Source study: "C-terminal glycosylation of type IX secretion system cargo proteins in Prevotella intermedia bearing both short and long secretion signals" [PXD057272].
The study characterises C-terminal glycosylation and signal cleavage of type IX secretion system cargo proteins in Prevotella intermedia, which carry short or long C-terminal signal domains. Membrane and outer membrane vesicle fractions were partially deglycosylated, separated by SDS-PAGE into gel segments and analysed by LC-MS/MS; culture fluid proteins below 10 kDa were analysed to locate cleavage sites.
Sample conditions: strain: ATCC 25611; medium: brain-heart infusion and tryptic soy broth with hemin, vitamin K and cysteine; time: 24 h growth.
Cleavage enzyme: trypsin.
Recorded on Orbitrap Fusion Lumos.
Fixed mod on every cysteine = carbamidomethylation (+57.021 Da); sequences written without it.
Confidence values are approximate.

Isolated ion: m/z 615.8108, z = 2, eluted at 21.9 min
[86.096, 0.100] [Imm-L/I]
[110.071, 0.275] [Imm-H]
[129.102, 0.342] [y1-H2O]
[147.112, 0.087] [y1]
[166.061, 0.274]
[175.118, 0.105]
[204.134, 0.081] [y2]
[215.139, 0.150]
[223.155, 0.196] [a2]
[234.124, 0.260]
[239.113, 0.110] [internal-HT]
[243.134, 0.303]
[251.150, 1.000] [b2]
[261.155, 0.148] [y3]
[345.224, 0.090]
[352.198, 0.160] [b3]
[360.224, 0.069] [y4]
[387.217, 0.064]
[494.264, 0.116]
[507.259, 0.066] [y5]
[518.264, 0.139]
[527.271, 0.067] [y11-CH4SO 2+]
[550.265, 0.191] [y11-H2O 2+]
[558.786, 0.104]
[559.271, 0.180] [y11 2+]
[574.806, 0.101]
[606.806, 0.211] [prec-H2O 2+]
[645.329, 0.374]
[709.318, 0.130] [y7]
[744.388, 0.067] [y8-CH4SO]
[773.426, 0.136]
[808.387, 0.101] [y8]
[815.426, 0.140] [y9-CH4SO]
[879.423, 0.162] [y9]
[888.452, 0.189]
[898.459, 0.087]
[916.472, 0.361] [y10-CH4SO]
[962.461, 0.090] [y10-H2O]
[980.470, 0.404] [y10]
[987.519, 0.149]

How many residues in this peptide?
The peptide has 12 residues.

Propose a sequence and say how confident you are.
1. LHTAVSDM(ox)VGGK | firm, 99%